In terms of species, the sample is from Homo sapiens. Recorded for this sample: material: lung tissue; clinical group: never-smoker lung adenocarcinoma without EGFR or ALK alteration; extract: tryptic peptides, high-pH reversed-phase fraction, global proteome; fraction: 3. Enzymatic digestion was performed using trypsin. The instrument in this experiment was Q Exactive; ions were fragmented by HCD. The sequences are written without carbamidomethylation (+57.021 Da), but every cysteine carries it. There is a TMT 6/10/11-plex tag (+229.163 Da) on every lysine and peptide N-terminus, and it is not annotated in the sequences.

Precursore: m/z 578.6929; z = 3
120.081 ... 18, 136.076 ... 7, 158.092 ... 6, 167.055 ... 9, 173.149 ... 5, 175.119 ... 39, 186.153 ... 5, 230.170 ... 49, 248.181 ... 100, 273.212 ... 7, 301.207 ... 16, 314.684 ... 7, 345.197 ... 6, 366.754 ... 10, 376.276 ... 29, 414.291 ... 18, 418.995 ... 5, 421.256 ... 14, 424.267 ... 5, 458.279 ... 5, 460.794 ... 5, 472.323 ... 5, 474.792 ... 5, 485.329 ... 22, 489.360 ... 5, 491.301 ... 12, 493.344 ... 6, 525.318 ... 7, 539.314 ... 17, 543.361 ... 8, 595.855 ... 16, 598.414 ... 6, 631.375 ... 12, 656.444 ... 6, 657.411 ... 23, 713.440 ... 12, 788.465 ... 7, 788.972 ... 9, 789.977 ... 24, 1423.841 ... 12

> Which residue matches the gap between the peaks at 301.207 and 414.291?
The gap amounts to 113.084; the matching residue is leucine or isoleucine (L/I) at residue mass 113.084.

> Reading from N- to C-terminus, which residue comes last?
Arginine, symbol R.

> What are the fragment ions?
immonium F 120.081, y1-NH3 158.092, y1 175.119, intact tag 230.170, a1 273.212, b1 301.207, b2 414.291, y3 421.256, b5 2+ 493.344, b8 2+ 657.411

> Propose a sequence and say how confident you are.
AIKLTVNDFVR
ID confidence: high, 99%